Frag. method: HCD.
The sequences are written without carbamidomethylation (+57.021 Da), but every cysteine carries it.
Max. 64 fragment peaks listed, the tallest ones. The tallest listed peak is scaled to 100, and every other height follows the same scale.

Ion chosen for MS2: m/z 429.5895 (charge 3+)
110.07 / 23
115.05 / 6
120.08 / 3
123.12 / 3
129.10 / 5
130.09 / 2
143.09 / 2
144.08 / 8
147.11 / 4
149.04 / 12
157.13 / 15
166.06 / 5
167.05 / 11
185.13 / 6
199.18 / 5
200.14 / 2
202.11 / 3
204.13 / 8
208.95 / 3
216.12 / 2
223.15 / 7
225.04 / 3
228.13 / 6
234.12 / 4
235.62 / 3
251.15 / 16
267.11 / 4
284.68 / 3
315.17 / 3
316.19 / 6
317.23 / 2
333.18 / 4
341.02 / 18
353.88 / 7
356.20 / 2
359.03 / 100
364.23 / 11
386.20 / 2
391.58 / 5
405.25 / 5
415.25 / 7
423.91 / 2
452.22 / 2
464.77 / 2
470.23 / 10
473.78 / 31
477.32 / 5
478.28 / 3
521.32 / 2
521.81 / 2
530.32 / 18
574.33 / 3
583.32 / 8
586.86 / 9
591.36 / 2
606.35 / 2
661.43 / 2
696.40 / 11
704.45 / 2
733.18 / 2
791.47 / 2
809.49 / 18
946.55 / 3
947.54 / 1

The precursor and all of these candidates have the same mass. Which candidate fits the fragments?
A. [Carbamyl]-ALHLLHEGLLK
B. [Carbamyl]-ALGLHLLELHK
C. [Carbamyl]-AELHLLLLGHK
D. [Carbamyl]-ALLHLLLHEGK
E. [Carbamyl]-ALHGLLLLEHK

Best fit: D
Per candidate, the matched b and y ions number 10 for A, 5 for B, 3 for C, 18 for D and 5 for E.

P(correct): 99%
Fragment annotation: 110.07 -> imm. H; 115.05 -> b1; 129.10 -> y1-H2O; 130.09 -> y1-NH3; 147.11 -> y1; 200.14 -> a2; 204.13 -> y2; 228.13 -> b2; 235.62 -> y4^2; 315.17 -> y3-H2O; 316.19 -> y8^3; 333.18 -> y3; 353.88 -> y9^3; 364.23 -> int. LLH; 391.58 -> y10^3; 405.25 -> y7^2; 423.91 -> prec-NH3^3; 452.22 -> y4-H2O; 464.77 -> y8-H2O^2; 470.23 -> y4; 473.78 -> y8^2; 477.32 -> int. LLHL; 478.28 -> b4; 521.32 -> y9-H2O^2; 521.81 -> y9-NH3^2; 530.32 -> y9^2; 583.32 -> y5; 586.86 -> y10^2; 591.36 -> b5; 696.40 -> y6; 704.45 -> b6; 791.47 -> y7-H2O; 809.49 -> y7; 946.55 -> y8